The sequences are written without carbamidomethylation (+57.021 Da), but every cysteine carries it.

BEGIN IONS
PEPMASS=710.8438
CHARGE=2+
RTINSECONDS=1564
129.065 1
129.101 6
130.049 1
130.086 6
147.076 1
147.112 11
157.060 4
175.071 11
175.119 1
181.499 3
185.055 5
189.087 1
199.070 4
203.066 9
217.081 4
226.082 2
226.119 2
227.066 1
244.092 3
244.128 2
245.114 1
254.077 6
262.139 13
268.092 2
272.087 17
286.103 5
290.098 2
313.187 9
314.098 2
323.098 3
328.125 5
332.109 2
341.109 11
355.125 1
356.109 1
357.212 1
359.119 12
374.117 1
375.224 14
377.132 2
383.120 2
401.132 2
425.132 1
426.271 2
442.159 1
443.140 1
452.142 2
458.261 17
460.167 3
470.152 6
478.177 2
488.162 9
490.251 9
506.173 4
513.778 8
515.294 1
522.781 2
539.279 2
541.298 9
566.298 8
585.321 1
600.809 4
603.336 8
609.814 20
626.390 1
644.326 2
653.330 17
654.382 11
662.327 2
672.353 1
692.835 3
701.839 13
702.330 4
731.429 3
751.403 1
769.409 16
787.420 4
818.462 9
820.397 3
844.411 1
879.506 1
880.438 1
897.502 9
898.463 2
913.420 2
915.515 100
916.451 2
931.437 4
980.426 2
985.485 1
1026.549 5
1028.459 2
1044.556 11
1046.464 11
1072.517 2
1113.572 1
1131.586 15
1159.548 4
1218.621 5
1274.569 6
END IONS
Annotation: 915.52: y8+, 609.81: y11++, 458.26: y8++, 272.09: b3-H2O+, 653.33: y12++, 1131.59: y10+, 375.22: y3+, 262.14: y2+, 701.84: precursor-H2O++, 359.12: b4-H2O+, 147.11: y1+, 1046.46: b10+, 175.07: a2+, 654.38: int(PSKLDL), 1044.56: y9+, 541.30: int(PSKLD), 818.46: y7+, 203.07: b2+, 897.50: y8-H2O+, 313.19: int(PSK), 490.25: y4+, 488.16: b5-H2O+, 566.30: y10++, 603.34: y5+, 513.78: y9-H2O++, 129.10: y1-H2O+, 130.09: y1-NH3+, 1274.57: b12+, 1026.55: y9-H2O+, 1218.62: y11+, 185.06: b2-H2O+, 1159.55: b11+, 217.08: int(SE), 600.81: y11-H2O++, 702.33: precursor-NH3++, 506.17: b5+, 199.07: int(SE-H2O), 931.44: b9+, 731.43: y6+, 426.27: int(PSKL), 377.13: b4+, 290.10: b3+, 522.78: y9++, 1028.46: b10-H2O+, 244.13: y2-H2O+, 478.18: a5+, 644.33: y12-H2O++, 913.42: b9-H2O+, 357.21: y3-H2O+, 585.32: y5-H2O+, 1113.57: y10-H2O+, 189.09: int(SE-CO), 245.11: y2-NH3+
Candidate peptides:
1) DSSSEPSKLDLDK [almost certain]
Modifications: none
Molecular formula: C58H97N15O26
Calculated mass: 1419.6729 Da
Bonds covered: 12 of 12
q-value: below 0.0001
Neutral mass: 1419.673 Da
Order not shown by the fragments: none

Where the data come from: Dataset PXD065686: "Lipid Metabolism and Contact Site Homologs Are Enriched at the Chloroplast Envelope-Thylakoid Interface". The material is from Lathyrus oleraceus. Sample details: material: chloroplast membrane fraction; extract: sucrose gradient membrane fraction, in-gel tryptic digest. Cleavage enzyme: trypsin. Instrument: Orbitrap Eclipse.